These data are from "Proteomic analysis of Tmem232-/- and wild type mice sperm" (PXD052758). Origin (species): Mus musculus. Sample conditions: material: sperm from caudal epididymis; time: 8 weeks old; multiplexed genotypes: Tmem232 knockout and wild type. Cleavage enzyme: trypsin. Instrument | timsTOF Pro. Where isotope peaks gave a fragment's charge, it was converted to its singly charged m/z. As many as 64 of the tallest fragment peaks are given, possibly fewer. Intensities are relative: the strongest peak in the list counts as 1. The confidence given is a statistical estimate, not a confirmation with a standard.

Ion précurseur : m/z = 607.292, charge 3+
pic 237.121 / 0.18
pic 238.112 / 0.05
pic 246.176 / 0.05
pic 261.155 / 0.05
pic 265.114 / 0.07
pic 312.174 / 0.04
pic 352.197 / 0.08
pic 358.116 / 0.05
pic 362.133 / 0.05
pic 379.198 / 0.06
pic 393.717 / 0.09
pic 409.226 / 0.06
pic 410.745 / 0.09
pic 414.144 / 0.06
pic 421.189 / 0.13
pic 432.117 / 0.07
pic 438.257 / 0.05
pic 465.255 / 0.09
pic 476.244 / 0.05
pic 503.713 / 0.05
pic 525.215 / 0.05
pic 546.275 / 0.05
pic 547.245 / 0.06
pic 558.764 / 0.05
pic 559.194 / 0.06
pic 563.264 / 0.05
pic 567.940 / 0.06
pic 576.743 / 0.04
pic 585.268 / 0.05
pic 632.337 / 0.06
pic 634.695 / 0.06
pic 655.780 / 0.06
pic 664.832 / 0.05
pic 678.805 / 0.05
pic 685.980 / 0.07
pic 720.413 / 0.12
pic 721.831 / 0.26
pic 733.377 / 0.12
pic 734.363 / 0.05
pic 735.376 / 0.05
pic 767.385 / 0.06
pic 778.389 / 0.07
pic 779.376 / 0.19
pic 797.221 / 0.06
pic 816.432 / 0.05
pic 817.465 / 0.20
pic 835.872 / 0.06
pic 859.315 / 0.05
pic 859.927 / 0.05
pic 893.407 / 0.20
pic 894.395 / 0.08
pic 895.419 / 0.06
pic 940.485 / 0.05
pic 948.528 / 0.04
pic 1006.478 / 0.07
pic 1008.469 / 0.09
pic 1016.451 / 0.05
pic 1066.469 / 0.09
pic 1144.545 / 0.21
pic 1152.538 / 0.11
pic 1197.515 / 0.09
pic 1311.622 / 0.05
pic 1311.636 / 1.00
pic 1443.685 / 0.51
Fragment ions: 476.244 is y4, 632.337 is y6 +GV, 733.377 is y7 +T, 893.407 is y8 +C[Carbamidomethyl], 1006.478 is y9 +L, 1311.636 is y12 +PAH, 721.831 is y13^2+ +M, 778.389 is y14^2+ +I, 859.927 is y15^2+ +Y, 265.114 is b2 +TY, 563.264 is y10-18^2+, 237.121 is a2
Peptide matches: {"TYIMPAHLC[Carbamidomethyl]TGVDDVK": "99%"}
Formula: C79H126N20O25S2; Backbone bonds with an ion: 9 of 15; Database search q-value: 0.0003; Measured neutral mass: 1818.854 Da; Order not fixed by the main ion series: P5-H7, G11-V12, D13-K16